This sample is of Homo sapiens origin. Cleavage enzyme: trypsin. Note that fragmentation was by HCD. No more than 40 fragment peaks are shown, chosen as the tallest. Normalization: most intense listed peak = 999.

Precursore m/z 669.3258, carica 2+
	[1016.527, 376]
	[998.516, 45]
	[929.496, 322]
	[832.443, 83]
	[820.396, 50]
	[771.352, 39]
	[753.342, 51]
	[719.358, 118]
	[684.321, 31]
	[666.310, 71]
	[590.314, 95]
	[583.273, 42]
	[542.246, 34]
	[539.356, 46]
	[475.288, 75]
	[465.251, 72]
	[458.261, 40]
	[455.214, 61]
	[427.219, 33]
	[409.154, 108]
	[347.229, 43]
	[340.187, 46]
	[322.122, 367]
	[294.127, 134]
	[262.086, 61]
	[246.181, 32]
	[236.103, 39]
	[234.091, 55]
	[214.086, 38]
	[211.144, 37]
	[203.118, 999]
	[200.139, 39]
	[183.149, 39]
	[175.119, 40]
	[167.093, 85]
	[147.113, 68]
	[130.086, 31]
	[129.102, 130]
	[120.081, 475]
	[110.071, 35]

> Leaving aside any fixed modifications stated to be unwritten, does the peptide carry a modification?
Yes. Modification list: carbamylation on the N-terminus.

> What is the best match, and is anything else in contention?
(carb)-FMSPLEDQTVK (high)

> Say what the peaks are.
120.081 -> F immonium, 129.102 -> y1-H2O, 130.086 -> y1-NH3, 147.113 -> y1, 183.149 -> int PL-CO, 211.144 -> int PL, 246.181 -> y2, 294.127 -> a2, 322.122 -> b2, 340.187 -> int PLE, 347.229 -> y3, 409.154 -> b3, 427.219 -> int SPLE, 455.214 -> int PLED, 458.261 -> y4-NH3, 465.251 -> y8 2+, 475.288 -> y4, 583.273 -> int PLEDQ, 590.314 -> y5, 684.321 -> int PLEDQT, 719.358 -> y6, 832.443 -> y7, 929.496 -> y8, 998.516 -> y9-H2O, 1016.527 -> y9

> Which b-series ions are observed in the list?
b2 and b3.

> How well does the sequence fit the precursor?
The mass error is +2.8 ppm, as the calculated m/z is 669.3239.

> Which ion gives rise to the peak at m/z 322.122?
For m/z 322.122, the assignment is b2: the first 2 residues (FM), charge 1+.

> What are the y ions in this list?
y1, y2, y3, y4, y5, y6, y7, y8 and y9.